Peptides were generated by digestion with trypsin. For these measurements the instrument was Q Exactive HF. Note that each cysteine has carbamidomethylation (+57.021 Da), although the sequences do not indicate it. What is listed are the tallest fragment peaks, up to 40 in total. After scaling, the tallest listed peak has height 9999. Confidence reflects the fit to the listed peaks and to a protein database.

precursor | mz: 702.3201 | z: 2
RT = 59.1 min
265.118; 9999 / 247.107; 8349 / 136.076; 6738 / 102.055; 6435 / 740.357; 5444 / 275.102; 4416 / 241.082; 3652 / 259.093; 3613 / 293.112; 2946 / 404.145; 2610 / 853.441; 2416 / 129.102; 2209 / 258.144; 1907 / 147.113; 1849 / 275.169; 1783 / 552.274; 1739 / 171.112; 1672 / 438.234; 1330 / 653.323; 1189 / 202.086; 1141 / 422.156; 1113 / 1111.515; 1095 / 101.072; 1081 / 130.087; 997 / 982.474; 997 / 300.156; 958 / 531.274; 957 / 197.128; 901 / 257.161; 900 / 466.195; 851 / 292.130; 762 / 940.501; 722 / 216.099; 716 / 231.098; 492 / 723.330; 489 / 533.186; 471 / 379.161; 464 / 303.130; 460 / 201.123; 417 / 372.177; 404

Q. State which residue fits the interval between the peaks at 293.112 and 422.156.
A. The gap amounts to 129.044; the matching residue is glutamate (E) at residue mass 129.043.

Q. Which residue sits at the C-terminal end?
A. It is lysine (K).

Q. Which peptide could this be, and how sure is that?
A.
- EYEELSTNYQK, probability 99%

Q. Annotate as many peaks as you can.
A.
147.113,y(1)
275.169,y(2)
438.234,y(3)
552.274,y(4)
653.323,y(5)
740.357,y(6)
853.441,y(7)
982.474,y(8)
1111.515,y(9)
293.112,b(2)
422.156,b(3)
129.102,y(1)-H2O
130.087,y(1)-NH3
257.161,y(2)-H2O
258.144,y(2)-NH3
723.330,y(6)-NH3
275.102,b(2)-H2O
404.145,b(3)-H2O
533.186,b(4)-H2O
102.055,a(1)
265.118,a(2)
201.123,LS internal
216.099,TN internal
231.098,EE-CO internal
241.082,EE-H2O internal
259.093,EE internal
292.130,YQ internal
303.130,STN internal
372.177,EEL internal
379.161,TNY internal
466.195,STNY internal
101.072,Imm-Q
136.076,Imm-Y